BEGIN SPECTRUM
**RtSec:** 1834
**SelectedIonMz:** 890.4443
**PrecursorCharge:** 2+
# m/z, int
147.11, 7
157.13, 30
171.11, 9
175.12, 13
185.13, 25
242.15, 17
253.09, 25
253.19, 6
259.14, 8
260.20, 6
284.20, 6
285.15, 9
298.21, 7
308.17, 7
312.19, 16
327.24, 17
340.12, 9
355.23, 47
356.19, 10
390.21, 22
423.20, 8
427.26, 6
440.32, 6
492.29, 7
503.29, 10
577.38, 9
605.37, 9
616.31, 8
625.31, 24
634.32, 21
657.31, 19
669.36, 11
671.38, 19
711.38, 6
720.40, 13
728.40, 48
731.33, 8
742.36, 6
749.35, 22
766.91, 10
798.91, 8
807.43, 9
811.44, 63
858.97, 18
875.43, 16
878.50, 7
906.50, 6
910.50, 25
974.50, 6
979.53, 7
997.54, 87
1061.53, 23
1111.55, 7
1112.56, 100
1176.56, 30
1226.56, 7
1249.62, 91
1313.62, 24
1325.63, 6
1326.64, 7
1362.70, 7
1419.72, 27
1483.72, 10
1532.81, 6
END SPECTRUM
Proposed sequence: VAQGVVDAYKN[Deamidated]MGDAIK
Est. probability: 0.90
Formula: C77H126N20O26S; Theoretical neutral mass: 1778.8873 Da; Precursor error: -7.4 ppm; Explained intensity: 9%; Bond coverage: 8 of 16; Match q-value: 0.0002; Protein: Succinate--CoA ligase [ADP-forming] subunit beta (sucC, A5FHX8); Position in protein: 337-353; Species: Flavobacterium johnsoniae; Observed mass: 1778.874 Da; Order taken from the database: V1-A2, Q3-G4, D7-K10, M12-A15
What each peak is: 147.11 is y1; 171.11 is b2; 260.20 is y2; 356.19 is b4; 616.31 is y6-H2O; 634.32 is y6; 731.33 is y7-H2O; 749.35 is y7; 1226.56 is y11; 1325.63 is y12; 1326.64 is y12 isotope

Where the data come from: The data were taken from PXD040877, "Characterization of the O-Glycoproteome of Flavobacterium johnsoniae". The sample is from Flavobacterium johnsoniae UW101. Recorded for this sample: strain: UW101; material: soluble fraction; extract: SDS-PAGE gel bands, trypsin digest. Digestion protease: trypsin. The mass spectrometer was Orbitrap Fusion Lumos.